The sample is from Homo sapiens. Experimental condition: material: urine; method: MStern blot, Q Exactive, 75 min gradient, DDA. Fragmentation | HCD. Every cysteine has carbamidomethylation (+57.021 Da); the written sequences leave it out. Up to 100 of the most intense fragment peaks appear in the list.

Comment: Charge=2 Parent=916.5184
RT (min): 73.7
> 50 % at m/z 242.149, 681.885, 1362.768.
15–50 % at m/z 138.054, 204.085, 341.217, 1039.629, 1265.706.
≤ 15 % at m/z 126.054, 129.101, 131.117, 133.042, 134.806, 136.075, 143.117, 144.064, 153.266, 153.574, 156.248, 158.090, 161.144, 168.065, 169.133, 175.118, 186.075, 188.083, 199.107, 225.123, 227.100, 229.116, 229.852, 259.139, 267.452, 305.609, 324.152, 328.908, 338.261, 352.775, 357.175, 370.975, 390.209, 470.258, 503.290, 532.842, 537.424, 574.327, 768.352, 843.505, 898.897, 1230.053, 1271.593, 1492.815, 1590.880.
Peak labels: 681.885: y14++ | 1362.768: y14+ | 242.149: b2+ | 1039.629: y11+ | 1265.706: y13+ | 341.217: b3+ | 324.152: int(EPP) | 1590.880: y16+ | 199.107: int(EP-CO) | 175.118: y1+ | 843.505: y9+ | 227.100: int(EP) | 470.258: b4+ | 357.175: int(QVE) | 390.209: y4+ | 574.327: y6+ | 503.290: y5+ | 229.116: int(VE) | 225.123: b2-NH3+ | 158.090: y1-NH3+
Assignment: LQVEPPEPVVAVALGASR
P(correct): 0.99
Close rivals: nothing close
PTMs: none; Calculated monoisotopic mass: 1831.0203 Da; Share of listed intensity explained: 63%; Bonds covered: 10 of 17; From protein: Mucosal addressin cell adhesion molecule 1 (MADCAM1, Q13477); Organism: Homo sapiens; Stretches of unproven order: L1-Q2, P6-E7, P8-V9, V10-V12, G15-S17